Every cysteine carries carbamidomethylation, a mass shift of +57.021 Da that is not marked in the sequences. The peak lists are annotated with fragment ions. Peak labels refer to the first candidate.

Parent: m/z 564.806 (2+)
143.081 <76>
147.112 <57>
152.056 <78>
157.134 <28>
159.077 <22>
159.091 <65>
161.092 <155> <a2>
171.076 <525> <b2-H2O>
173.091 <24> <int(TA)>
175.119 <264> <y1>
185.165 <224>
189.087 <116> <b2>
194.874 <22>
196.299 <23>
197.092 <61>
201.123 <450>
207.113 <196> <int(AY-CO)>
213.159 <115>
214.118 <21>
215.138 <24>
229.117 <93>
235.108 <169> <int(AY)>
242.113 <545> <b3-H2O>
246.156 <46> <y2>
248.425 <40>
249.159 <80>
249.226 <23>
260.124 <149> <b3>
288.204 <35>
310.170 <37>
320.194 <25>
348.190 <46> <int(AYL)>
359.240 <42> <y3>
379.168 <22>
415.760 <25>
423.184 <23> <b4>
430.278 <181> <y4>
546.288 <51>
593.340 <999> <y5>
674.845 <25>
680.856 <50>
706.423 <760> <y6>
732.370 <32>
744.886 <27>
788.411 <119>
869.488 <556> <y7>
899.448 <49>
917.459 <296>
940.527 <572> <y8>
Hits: {"STAYLYAIAR": "99%"}
Molecular formula: C52H81N13O15; Monoisotopic mass: 1127.5975 Da; Intensity explained: 70%; Source protein: Breast cancer type 1 susceptibility protein homolog (brc-1, B6VQ60); Residues: 441-450; Order not shown by the fragments: S1-T2

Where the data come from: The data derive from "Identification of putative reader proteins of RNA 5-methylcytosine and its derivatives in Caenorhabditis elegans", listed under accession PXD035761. Organism(s): Caenorhabditis elegans. Conditions of this sample: material: whole worm lysate, RNA bait pulldown; time: gravid adult; medium: NGM plates with E. coli HB101. For digestion, trypsin was used. Run on Q Exactive. Multiply charged fragments may be listed at their singly charged m/z, since the data were charge-deconvoluted.